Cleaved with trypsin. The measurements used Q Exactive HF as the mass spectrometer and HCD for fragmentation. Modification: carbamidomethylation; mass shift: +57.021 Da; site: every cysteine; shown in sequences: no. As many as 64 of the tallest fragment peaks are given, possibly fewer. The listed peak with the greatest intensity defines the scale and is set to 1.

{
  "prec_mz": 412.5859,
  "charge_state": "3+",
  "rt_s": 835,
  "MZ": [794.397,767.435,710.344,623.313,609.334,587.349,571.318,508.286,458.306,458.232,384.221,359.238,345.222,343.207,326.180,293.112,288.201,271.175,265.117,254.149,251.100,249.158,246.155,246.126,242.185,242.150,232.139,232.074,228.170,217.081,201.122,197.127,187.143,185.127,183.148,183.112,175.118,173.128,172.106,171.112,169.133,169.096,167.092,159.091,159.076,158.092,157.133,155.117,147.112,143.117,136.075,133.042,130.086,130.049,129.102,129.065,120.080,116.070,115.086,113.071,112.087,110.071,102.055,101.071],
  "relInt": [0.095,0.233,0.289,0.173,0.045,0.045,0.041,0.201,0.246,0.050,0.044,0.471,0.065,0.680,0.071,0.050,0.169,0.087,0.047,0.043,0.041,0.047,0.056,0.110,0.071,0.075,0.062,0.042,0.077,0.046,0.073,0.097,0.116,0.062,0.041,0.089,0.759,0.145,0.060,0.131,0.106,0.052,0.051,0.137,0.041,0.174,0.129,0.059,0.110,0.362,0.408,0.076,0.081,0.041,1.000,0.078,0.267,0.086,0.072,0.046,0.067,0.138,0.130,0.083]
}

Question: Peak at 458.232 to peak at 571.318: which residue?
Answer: The difference is 113.086, which corresponds to leucine or isoleucine (L/I), residue mass 113.084.

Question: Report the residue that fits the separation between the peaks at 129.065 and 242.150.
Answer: It works out to 113.085, which fits leucine or isoleucine (L/I) (residue mass 113.084).

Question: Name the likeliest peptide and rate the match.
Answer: AGIVKPVLDPAR (confidence 99%)

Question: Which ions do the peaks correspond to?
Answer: 101.071 is a2, 112.087 is imm(R-NH3), 129.065 is b2, 158.092 is y1-NH3, 172.106 is y3^2+, 175.118 is y1, 242.150 is b3, 246.155 is y2, 326.180 is y3-NH3, 343.207 is y3, 384.221 is y7^2+, 458.232 is y4, 571.318 is y5, 767.435 is y7

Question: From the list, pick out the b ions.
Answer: b2 and b3.

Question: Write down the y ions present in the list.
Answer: y1, y2, y3, y4, y5 and y7.

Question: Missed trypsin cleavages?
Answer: No, none.

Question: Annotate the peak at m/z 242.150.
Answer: Peak at m/z 242.150, assigned b3: the first 3 residues (AGI), charge 1+.